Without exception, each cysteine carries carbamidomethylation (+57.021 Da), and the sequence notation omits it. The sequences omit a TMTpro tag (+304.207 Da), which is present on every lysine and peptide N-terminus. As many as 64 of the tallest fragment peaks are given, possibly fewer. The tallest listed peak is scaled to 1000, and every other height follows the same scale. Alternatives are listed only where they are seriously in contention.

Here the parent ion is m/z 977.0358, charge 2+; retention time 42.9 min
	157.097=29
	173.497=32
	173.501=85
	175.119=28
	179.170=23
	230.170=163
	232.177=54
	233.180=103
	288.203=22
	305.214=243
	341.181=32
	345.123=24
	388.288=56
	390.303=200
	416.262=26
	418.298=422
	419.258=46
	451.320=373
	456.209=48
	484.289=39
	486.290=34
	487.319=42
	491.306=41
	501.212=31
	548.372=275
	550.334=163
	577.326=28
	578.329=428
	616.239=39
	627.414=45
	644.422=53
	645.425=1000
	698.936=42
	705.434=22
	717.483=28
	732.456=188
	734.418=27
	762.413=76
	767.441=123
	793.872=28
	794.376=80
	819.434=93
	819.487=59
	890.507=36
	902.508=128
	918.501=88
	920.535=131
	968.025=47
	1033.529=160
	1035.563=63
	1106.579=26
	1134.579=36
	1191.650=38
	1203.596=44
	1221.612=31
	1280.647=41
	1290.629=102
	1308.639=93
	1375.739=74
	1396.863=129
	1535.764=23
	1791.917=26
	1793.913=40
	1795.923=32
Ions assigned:
int. GV 157.10
cleaved tag 305.21
int. PSGV 341.18
int. CPS 345.12
a1 390.30
b1 418.30
y1 451.32
int. PSGVD 456.21
y2 548.37
a2 550.33
b2 578.33
y3-H2O 627.41
y3 645.43
y4 732.46
a4 734.42
b4 762.41
b5 819.43
y5 819.49
a6 890.51
b6 918.50
y6 920.54
prec-H2O²⁺ 968.03
b7 1033.53
y7 1035.56
a8 1106.58
b8 1134.58
y9 1191.65
b9-H2O 1203.60
b9 1221.61
a10 1280.65
b10-H2O 1290.63
b10 1308.64
y11 1375.74
y12 1535.76
Peptide call: LCPSGVDTSSPPK
Conf.: almost certain, 99%
Next best: none
Elemental formula: C72[13C]14H143N17[15N]4O27S; Precursor error: +1.9 ppm; Matched intensity: 75%; Order not shown by the fragments: P3-S4

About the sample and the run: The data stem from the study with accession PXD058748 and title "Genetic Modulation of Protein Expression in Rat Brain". Taxon: Rattus norvegicus. Proteins were digested with trypsin. Acquisition details: instrument Orbitrap Fusion, fragmentation HCD.